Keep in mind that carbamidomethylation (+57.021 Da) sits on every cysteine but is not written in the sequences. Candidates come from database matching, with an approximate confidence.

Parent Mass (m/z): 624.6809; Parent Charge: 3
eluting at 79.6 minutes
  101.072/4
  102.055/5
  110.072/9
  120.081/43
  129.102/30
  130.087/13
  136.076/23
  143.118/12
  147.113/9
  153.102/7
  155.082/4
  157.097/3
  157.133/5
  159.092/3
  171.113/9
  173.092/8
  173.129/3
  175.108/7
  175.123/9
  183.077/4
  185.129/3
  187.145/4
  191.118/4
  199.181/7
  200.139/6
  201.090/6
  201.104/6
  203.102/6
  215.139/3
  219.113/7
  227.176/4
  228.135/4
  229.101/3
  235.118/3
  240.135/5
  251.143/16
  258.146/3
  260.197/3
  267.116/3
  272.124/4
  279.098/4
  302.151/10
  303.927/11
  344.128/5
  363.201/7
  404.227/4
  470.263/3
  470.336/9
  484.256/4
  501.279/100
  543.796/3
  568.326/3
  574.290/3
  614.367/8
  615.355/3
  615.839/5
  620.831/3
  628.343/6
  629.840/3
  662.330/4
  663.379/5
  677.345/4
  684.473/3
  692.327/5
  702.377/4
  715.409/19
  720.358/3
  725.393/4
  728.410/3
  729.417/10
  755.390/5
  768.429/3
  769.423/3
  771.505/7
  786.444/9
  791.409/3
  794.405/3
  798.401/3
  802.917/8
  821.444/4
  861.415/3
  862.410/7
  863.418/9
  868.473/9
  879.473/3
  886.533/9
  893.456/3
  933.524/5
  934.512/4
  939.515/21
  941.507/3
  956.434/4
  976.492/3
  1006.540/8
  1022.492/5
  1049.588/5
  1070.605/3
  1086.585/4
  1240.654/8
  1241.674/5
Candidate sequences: {"GLEEKPTIAFATIPAASR": "99%"}
Calculated mass: 1871.0153 Da | Error: +3.0 ppm | Share of listed intensity explained: 48% | Backbone bonds with an ion: 9 of 17 | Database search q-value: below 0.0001 | From protein: Forkhead box protein K1 (Foxk1, P42128)
What each peak is: 102.055 is imm(E), 120.081 is imm(F), 143.118 is a(2), 153.102 is b(2)-H2O, 155.082 is int(AT-H2O), 157.133 is int(IA-CO), 171.113 is b(2), 173.092 is int(AT), 185.129 is int(IA), 187.145 is int(TI-CO), 191.118 is int(AF-CO), 215.139 is int(TI), 219.113 is int(AF), 240.135 is int(PAA), 251.143 is y(5)++, 258.146 is int(EK), 404.227 is y(4), 470.263 is b(9)++, 484.256 is y(5)-NH3, 501.279 is y(5), 543.796 is b(10)++, 614.367 is y(6), 620.831 is b(12)-H2O++, 629.840 is b(12)++, 715.409 is y(7), 755.390 is b(7), 768.429 is y(8)-H2O, 769.423 is y(8)-NH3, 786.444 is y(8), 868.473 is b(8), 933.524 is y(9), 939.515 is b(9), 1086.585 is b(10), 1240.654 is b(12)-H2O

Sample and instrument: The sample comes from Mus musculus. Experimental condition: genotype: wild type; health: healthy. Peptides were produced with trypsin as the protease. Mass spectrometer Q Exactive HF-X, fragmentation HCD.